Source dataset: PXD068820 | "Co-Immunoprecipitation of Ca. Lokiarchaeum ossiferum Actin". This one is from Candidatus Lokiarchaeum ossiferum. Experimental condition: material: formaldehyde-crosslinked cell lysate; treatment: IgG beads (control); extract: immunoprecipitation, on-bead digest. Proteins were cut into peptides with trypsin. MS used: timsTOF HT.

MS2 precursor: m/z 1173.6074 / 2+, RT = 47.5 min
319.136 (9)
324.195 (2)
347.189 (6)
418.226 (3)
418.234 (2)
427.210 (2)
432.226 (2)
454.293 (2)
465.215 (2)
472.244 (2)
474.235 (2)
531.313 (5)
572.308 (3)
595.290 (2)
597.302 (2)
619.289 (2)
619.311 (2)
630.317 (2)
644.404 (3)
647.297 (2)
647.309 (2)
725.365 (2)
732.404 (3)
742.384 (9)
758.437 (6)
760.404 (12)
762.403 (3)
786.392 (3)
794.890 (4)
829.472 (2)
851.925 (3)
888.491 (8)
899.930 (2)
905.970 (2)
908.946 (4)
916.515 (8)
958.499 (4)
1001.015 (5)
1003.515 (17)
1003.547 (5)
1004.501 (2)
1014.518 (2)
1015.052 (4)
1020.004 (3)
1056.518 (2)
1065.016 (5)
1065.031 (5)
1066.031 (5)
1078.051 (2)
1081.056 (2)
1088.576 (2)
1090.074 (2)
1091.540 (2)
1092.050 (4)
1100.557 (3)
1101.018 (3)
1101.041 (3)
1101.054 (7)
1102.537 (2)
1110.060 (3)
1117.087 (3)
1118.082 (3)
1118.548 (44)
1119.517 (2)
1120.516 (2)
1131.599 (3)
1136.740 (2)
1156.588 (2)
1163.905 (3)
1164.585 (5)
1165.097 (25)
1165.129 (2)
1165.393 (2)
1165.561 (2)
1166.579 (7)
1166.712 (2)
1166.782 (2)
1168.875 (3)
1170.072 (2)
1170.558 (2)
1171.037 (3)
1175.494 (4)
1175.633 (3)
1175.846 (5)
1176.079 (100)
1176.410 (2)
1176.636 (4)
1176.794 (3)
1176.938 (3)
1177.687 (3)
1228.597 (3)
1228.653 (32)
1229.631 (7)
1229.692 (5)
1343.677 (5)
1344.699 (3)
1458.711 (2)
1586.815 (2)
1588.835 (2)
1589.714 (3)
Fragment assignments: [(347.189, "y3+"), (418.226, "y4+"), (531.313, "y5+"), (644.404, "y6+"), (758.437, "y7+"), (829.472, "y8+"), (916.515, "y9+"), (1131.599, "y11+"), (1228.653, "y12+"), (1343.677, "y13+"), (1458.711, "y14+"), (1586.815, "y15+"), (1014.518, "y19++"), (319.136, "b3+"), (432.226, "b4+"), (647.309, "b6+"), (760.404, "b7+"), (888.491, "b8+"), (1003.515, "b9+"), (1118.548, "b10+"), (794.890, "b15++"), (1065.031, "b20++"), (1100.557, "b21++"), (742.384, "b7-H2O+"), (899.930, "b17-NH3++"), (1056.518, "b20-NH3++"), (1091.540, "b21-H2O++"), (1092.050, "b21-NH3++"), (732.404, "a7+"), (1164.585, "precursor-H2O++"), (1165.097, "precursor-NH3++"), (1101.054, "b21++ isotope")]
Rank 1: NGFIQSLKDDPSQSANLLAEAK (prob. 0.99)
Molecular formula: C101H164N28O36 | Theoretical neutral mass: 2345.1863 Da | Intensity explained: 45% | Taxon: Staphylococcus aureus | Measured neutral mass: 2345.200 Da